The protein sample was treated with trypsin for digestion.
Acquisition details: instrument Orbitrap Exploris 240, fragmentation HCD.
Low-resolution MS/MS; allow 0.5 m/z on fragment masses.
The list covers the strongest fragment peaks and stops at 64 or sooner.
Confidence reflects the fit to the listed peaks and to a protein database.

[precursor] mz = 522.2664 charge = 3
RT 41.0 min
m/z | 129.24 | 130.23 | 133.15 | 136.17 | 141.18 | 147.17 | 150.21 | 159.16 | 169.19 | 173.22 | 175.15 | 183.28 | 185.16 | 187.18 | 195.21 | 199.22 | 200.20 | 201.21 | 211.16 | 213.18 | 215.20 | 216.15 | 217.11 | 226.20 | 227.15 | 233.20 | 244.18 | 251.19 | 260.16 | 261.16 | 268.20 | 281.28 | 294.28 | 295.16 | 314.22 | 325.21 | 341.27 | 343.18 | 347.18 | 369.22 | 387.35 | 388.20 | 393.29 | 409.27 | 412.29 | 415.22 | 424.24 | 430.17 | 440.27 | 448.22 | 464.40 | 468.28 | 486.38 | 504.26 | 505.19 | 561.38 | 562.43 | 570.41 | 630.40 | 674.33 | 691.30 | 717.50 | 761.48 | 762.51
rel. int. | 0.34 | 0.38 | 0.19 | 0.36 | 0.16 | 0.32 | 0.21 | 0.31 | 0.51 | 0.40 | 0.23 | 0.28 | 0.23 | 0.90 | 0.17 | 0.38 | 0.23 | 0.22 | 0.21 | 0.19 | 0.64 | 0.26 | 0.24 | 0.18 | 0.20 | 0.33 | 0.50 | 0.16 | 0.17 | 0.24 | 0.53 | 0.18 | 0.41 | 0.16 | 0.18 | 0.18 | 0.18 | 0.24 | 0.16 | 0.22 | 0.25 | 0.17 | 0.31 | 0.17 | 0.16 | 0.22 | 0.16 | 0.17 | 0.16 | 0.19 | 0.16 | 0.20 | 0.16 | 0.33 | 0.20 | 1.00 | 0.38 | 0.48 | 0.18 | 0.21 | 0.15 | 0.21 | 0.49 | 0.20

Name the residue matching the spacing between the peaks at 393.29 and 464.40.
Subtraction gives 71.11, which matches the residue mass of alanine (A) (71.04).

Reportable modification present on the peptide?
No, nothing to report.

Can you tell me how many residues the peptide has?
15 residues in total.

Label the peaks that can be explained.
y5 = 561.38, b2 = 244.18, y7 = 761.48, y2 = 294.28, y5 isotope = 562.43, y1-H2O = 129.24, y1 = 147.17, y3 = 393.29, y7 isotope = 762.51, b2-NH3 = 227.15, y4 = 464.40, b7 = 691.30

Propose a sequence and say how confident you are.
1. NESSGDTISLPAVFK - firm